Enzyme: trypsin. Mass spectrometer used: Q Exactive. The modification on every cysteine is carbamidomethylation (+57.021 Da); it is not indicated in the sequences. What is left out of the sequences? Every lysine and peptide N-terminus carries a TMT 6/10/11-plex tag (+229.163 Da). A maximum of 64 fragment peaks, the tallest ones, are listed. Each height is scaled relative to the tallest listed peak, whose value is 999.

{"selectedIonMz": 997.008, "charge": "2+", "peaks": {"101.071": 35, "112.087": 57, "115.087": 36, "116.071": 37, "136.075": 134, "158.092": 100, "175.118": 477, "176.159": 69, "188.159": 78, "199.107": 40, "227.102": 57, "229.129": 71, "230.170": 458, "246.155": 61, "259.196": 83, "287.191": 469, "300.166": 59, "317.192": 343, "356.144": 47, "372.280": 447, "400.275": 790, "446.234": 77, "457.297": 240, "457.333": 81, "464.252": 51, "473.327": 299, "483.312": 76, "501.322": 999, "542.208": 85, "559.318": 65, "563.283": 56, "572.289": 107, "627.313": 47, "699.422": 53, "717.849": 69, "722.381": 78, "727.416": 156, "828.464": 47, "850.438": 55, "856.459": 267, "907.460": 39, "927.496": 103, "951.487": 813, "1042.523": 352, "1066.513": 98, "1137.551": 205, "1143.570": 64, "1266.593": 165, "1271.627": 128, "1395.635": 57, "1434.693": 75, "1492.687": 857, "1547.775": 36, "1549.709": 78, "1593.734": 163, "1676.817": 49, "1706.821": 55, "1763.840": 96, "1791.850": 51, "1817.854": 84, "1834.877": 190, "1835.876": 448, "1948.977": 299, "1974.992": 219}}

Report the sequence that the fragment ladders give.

The precursor m/z of 997.008 at charge 2+ translates to a neutral mass of 1992.001 Da.

The y ladder begins at 19.018 (water plus a proton) and is read from the C-terminus:
y1 175.118: +156.100 = R
y2 246.155: +71.037 = A
y3 317.192: +71.037 = A
y4 446.234: +129.042 = E
y5 559.318: +113.084 = L/I
y6 722.381: +163.063 = Y
y7 850.438: +128.057 = Q
y8 951.487: +101.049 = T
y9 1066.513: +115.026 = D
y10 1137.551: +71.038 = A
y11 1266.593: +129.042 = E
y12 1395.635: +129.042 = E
y13 1492.687: +97.052 = P
y14 1593.734: +101.047 = T
y15 1706.821: +113.087 = L/I
Subtract the last y ion from the whole peptide (MH+): 286.19 = G with the terminal +229.16

b series (read from the N-terminus; start 1.007, a proton):
b1 287.191: +286.184 = G with the terminal +229.16
b2 400.275: +113.084 = L/I
b3 501.322: +101.047 = T
b5 727.416: +226.094 = a gap that could be E + P
b6 856.459: +129.043 = E
b7 927.496: +71.037 = A
b8 1042.523: +115.027 = D
b9 1143.570: +101.047 = T
b10 1271.627: +128.057 = Q
b11 1434.693: +163.066 = Y
b12 1547.775: +113.082 = L/I
b13 1676.817: +129.042 = E
From the last b ion to the whole peptide (MH+ - H2O): 298.18 = an unassigned stretch

Record: peptide GLTPEEADTQYLEAAR, matched; mass 1992.000 Da, calculated. Telling L from I takes more than these masses.

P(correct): 99%
Annotated peaks:
| m/z | ion |
|---|---|
| 501.322 | b3 |
| 1492.687 | y13 |
| 951.487 | y8 |
| 400.275 | b2 |
| 175.118 | y1 |
| 287.191 | b1 |
| 230.170 | tag ion |
| 372.280 | a2 |
| 1042.523 | b8 |
| 317.192 | y3 |
| 473.327 | a3 |
| 856.459 | b6 |
| 1137.551 | y10 |
| 1266.593 | y11 |
| 1593.734 | y14 |
| 727.416 | b5 |
| 136.075 | imm(Y) |
| 1271.627 | b10 |
| 927.496 | b7 |
| 158.092 | y1-NH3 |
| 1066.513 | y9 |
| 542.208 | internal PEEAD |
| 259.196 | a1 |
| 722.381 | y6 |
| 446.234 | y4 |
| 483.312 | b3-H2O |
| 1434.693 | b11 |
| 229.129 | y2-NH3 |
| 559.318 | y5 |
| 1143.570 | b9 |
| 246.155 | y2 |
| 300.166 | y3-NH3 |
| 227.102 | internal PE |
| 1395.635 | y12 |
| 112.087 | imm(R-NH3) |
| 1706.821 | y15 |
| 850.438 | y7 |
| 699.422 | a5 |
| 1676.817 | b13 |
| 828.464 | a6 |
| 356.144 | internal PEE |
| 199.107 | internal TP |
| 1547.775 | b12 |
| 101.071 | imm(Q) |